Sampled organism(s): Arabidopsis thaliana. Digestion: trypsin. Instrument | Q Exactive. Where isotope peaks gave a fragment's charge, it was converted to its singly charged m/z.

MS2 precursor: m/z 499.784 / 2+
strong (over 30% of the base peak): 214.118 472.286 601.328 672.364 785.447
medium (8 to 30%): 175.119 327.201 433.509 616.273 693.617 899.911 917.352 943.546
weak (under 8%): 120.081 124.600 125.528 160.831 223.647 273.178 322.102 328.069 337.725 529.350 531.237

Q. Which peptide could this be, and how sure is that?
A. VNLAEPSLR
Reliability: 0.99

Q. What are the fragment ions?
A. 175.119 [y1]; 472.286 [y4]; 601.328 [y5]; 672.364 [y6]; 785.447 [y7]; 214.118 [b2]; 327.201 [b3]

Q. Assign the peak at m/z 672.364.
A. The ion observed at m/z 672.364 is y6. It represents the last 6 residues (AEPSLR), charge 1+.

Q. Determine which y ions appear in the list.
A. y1, y4, y5, y6 and y7.

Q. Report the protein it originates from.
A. Spatacsin carboxy-terminus protein (At4g39420, F4JW20), residues 2290 to 2298 (other genes whose proteins hold it: 4).